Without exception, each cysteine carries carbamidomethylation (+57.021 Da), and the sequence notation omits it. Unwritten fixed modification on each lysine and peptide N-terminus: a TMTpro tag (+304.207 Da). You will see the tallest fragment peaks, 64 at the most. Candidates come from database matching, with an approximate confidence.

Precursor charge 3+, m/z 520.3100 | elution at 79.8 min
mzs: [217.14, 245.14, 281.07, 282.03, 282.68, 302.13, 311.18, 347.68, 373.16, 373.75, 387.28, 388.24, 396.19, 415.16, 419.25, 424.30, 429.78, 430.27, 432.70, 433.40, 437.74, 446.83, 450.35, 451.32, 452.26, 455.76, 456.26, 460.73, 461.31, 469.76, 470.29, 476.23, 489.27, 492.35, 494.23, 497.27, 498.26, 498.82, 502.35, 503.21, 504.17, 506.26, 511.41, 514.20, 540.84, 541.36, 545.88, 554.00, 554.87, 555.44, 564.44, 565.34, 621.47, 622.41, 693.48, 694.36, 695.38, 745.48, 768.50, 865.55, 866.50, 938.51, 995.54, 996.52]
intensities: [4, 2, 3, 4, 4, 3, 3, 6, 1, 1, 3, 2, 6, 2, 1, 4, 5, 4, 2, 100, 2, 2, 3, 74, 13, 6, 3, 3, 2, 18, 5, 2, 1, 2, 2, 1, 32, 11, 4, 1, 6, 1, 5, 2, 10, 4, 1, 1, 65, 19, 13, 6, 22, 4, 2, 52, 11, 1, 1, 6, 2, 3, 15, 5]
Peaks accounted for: 282.68 y2++, 311.18 y3++, 387.28 b4-H2O++, 396.19 b4++, 433.40 y5++, 451.32 y1+, 460.73 b5-H2O++, 469.76 b5++, 498.26 b6++ or y6++, 564.44 y2+, 621.47 y3+, 622.41 y3+ 13C, 694.36 b3+, 695.38 b3+ 13C, 768.50 y4+, 865.55 y5+, 866.50 y5+ 13C, 938.51 b5+, 995.54 b6+, 996.52 b6+ 13C
Top hit: M[Oxidation]LEPFGIK - confident, 99%
PTMs: oxidation on M1
Chemical formula: C60[13C]14H121N11[15N]4O18S
Calculated mass: 1557.9086 Da
Precursor mass error: -0.3 ppm
Share of listed intensity explained: 62%
Bond coverage: 5 of 7
Order not shown by the fragments: M1-E3

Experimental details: The sample comes from Streptomyces formicae. Conditions of this sample: material: whole-cell biomass; medium: SFM agar; time: 5 days growth. For digestion, trypsin was used. Which instrument and fragmentation? Orbitrap Eclipse and CID. Fragment tolerance: 0.5 m/z.